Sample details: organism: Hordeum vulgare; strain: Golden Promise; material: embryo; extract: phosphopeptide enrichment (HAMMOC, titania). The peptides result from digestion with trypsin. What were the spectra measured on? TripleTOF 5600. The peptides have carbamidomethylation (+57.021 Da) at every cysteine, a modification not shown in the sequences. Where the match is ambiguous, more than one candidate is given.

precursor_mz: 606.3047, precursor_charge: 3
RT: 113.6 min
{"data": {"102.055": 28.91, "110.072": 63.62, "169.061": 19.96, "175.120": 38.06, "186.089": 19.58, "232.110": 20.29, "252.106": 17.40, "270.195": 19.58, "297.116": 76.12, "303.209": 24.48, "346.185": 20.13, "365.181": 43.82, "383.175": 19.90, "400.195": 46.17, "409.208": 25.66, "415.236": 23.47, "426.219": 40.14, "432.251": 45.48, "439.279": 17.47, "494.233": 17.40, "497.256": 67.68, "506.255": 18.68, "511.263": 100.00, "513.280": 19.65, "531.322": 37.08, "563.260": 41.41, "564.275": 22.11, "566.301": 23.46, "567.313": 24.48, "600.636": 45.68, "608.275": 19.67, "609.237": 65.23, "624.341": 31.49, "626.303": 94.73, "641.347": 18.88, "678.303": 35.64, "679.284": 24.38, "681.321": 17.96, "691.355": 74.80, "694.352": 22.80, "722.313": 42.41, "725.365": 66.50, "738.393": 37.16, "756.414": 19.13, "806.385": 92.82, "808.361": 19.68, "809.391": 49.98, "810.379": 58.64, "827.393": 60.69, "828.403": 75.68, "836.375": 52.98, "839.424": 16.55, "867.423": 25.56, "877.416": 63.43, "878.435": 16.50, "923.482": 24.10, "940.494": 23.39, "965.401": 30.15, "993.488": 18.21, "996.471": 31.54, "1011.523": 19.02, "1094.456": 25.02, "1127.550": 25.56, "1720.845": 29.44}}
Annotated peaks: y2 (303.21); y3 (432.25); y4 (531.32); y5 (691.36); y5²⁺ (346.19); y6 (806.39); y7 (877.42); b7 (827.39); b8 (940.49); b9 (1011.52); b9²⁺ (506.26); y3-NH3 (415.24); b2-H2O (169.06); b3-H2O (297.12); b5-H2O (566.30); b6-H2O (694.35); b7-H2O (809.39); b7-NH3 (810.38); b9-H2O²⁺ (497.26); a1 (102.06); parent-NH3³⁺ (600.64); internal RQD (400.20)
Proposed peptides: {"EGQLRQDLADCVERK": "99%"}
Error: +1.4 ppm
Backbone bonds with an ion: 7 of 14
Order not shown by the fragments: E1-D7, R14-K15